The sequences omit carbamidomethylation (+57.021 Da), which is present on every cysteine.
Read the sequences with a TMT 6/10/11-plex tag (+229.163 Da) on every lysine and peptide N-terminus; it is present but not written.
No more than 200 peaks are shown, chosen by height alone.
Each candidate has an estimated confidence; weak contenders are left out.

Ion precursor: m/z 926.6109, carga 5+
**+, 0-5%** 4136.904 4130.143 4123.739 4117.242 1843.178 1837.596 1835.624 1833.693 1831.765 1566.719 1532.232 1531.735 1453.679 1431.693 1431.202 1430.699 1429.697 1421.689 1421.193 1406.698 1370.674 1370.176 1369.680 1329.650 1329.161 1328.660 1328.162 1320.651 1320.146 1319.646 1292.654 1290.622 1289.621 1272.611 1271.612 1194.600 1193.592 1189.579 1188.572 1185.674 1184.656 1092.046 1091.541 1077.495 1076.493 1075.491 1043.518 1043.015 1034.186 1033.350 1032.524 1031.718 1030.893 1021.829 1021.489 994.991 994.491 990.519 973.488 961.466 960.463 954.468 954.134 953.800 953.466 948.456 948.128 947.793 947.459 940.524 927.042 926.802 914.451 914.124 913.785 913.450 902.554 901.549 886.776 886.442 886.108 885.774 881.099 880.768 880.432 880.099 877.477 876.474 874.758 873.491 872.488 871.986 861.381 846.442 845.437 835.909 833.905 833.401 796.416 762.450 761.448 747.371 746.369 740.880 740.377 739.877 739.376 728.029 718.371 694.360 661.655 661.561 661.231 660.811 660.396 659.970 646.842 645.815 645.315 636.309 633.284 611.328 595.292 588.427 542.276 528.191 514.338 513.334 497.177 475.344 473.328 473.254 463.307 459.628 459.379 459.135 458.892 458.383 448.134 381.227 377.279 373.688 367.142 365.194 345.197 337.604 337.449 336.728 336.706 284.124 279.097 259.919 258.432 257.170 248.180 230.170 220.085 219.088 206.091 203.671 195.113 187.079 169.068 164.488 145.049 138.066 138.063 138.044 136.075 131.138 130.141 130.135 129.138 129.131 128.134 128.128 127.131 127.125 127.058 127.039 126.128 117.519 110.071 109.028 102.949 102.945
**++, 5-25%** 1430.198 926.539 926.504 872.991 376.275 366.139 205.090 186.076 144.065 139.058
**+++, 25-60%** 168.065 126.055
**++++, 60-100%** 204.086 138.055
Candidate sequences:
- DQCIVDDITYNVNDTFHK with an N-glycan of about 1972 Da, composition not settled, taking the precursor as the M+2 isotope peak (90%)
Annotated peaks:
HexNAc fragment 138.055
HexNAc 204.086
HexNAc-2H2O 168.065
HexNAc-H2O 186.076
HexHexNAc 366.139
HexNAc fragment 144.065
HexNAc fragment isotope 139.058
y1 376.275
Y1++ isotope 1430.198
HexNAc isotope 205.090
b7 1075.491
Y1+++ isotope 953.800
Y1++ 2nd isotope 1430.699
whole tag 230.170
y2 513.334
reporter 130.135
Y0+++ isotope 886.108
reporter 129.138
Y1+++ 2nd isotope 954.134
Y1++ 1429.697
HexNAc-2H2O isotope 169.068
b6 960.463
imm Y 136.075
b4 746.369
Y0++ isotope 1328.660
reporter 127.131
Y1+++ 953.466
HexHexNAc isotope 367.142
Y0+++ 2nd isotope 886.442
reporter 128.128
reporter 128.134
b7 isotope 1076.493
reporter 129.131
b3 633.284
y4 761.448
Y0++ 2nd isotope 1329.161
reporter 126.128
Y0+++ 885.774
b8 1188.572
HexNAc-H2O isotope 187.079
reporter 127.125
b5 845.437
Y1++ 3rd isotope 1431.202
b1 345.197
Y0++ 1328.162
y2++ 257.170
b6 isotope 961.466
b9 1289.621
imm H 110.071
y3 660.396
Y1+++ 3rd isotope 954.468
reporter 130.141
y1 isotope 377.279
b4 isotope 747.371
y5 876.474
b8 isotope 1189.579
b2 473.254
reporter 131.138
y4 isotope 762.450
b5 isotope 846.442
Y0+++ 3rd isotope 886.776
b9 isotope 1290.622
y2 isotope 514.338
b7 2nd isotope 1077.495
a4 718.371
HexNAc 2nd isotope 206.091
y5 isotope 877.477

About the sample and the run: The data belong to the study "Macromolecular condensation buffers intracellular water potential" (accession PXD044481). Organism of origin: Mus musculus. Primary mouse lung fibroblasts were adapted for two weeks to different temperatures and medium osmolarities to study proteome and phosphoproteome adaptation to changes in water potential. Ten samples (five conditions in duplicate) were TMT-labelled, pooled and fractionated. Sample conditions: material: primary lung fibroblasts; tmt channels: control, hypoosmotic, hyperosmotic, low temperature, high temperature (duplicates) mixed in one run. The peptides result from digestion with trypsin. Instrument: Q Exactive, HCD.